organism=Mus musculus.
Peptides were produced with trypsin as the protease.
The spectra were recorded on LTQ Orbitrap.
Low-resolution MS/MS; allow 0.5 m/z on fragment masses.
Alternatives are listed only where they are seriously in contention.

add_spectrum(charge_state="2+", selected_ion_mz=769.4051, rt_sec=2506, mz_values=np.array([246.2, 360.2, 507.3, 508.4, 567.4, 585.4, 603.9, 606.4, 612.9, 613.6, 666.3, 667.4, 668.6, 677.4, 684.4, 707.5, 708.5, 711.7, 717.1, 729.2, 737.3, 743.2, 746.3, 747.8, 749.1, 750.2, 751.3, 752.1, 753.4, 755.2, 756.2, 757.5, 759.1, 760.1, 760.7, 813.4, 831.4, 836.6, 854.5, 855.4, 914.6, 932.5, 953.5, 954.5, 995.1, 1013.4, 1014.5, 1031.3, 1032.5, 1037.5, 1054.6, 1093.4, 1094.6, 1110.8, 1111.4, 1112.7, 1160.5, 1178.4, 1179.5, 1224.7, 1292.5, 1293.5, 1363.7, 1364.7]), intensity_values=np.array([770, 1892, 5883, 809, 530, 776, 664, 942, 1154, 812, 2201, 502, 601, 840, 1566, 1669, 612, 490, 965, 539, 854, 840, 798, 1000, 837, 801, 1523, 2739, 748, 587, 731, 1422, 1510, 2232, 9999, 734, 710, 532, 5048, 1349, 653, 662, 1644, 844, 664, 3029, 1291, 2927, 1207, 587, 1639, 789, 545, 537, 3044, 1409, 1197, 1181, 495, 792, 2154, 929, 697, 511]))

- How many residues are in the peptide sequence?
  Number of residues: 14.

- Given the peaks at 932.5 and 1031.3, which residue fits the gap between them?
  The gap amounts to 98.8; the matching residue is valine (V) at residue mass 99.1.

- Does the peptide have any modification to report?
  Yes. Mods: oxidation on M8.

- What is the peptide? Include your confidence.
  {"ALELGTVM(+15.99)TVFNAR": "99%"}

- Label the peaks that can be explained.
  760.7 precursor-H2O(2+); 507.3 y4; 854.5 y7; 1111.4 y10; 1013.4 b10-H2O; 1031.3 b10; 666.3 b7-H2O; 1292.5 b12; 360.2 y3; 707.5 y6; 953.5 y8; 1054.6 y9; 684.4 b7; 855.4 y7+i; 1014.5 b10-H2O+i; 1032.5 b10+i; 1178.4 b11; 612.9 y11(2+); 606.4 y5; 1293.5 b12+i; 954.5 y8+i; 677.4 y12(2+); 508.4 y4+i; 1224.7 y11; 585.4 b6; 246.2 y2; 813.4 b8-H2O; 831.4 b8; 1363.7 b13; 603.9 y11-H2O(2+); 932.5 b9; 914.6 b9-H2O; 708.5 y6+i; 1037.5 y9-NH3; 836.6 y7-H2O; 567.4 b6-H2O; 1364.7 b13+i; 667.4 b7-H2O+i; 1179.5 b11+i

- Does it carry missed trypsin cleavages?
  No site was missed.

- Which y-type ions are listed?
  y2, y3, y4, y5, y6, y7, y8, y9, y10, y11 and y12.

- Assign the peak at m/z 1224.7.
  m/z 1224.7 is labelled y11, which refers to the last 11 residues (LGTVMTVFNAR), charge 1+.